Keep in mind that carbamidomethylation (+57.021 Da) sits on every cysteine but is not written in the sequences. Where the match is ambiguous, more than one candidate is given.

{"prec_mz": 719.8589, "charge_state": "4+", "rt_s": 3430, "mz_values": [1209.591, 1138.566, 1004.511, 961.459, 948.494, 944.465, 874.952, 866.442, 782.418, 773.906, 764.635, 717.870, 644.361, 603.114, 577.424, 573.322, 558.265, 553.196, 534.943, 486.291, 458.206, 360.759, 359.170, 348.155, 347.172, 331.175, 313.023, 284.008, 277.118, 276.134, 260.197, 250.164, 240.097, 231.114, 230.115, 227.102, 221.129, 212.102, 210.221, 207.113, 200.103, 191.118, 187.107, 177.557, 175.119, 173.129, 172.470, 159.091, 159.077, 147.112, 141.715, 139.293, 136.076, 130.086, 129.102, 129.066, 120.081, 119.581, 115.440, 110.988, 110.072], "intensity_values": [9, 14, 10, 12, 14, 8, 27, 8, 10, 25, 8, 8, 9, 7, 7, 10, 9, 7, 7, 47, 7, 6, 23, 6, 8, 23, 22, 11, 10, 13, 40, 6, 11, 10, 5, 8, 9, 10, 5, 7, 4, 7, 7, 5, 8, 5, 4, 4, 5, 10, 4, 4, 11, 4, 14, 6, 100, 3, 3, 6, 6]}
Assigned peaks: immonium H at 110.072, immonium F at 120.081, b2 at 129.066, y1-H2O at 129.102, y1-NH3 at 130.086, immonium Y at 136.076, y1 at 147.112, internal GT at 159.077, internal QA at 200.103, b3-H2O at 212.102, internal PE at 227.102, b3 at 230.115, y2 at 260.197, internal FQ at 276.134, internal FE at 277.118, internal FQA at 347.172, internal AFE at 348.155, b4-H2O at 359.170, y4 at 486.291, b6-H2O at 558.265, y5 at 573.322, y6 at 644.361, y14-NH3^2 at 773.906, y14^2 at 782.418, y16-NH3^2 at 866.442, y16^2 at 874.952, y8 at 944.465, y17^2 at 948.494, y10 at 1138.566, y11 at 1209.591
Ranked matches:
  AGTFQAFEQFGQQLLAHGHYASPEIK via the M+1 peak - 0.90
Modifications: none
Theoretical neutral mass: 2874.4089 Da
Share of listed intensity explained: 66%
Bond coverage: 13 of 25
Protein: Spectrin alpha chain, non-erythrocytic 1 (SPTAN1, Q13813)
Residues: 1392-1417
Order not shown by the fragments: A1-G2, F4-Q9, G11-Q12, Q13-L15, H17-G18, H19-Y20, P23-E24

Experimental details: In terms of species, the sample is from Homo sapiens. Protease: trypsin. MS/MS fragmentation: HCD.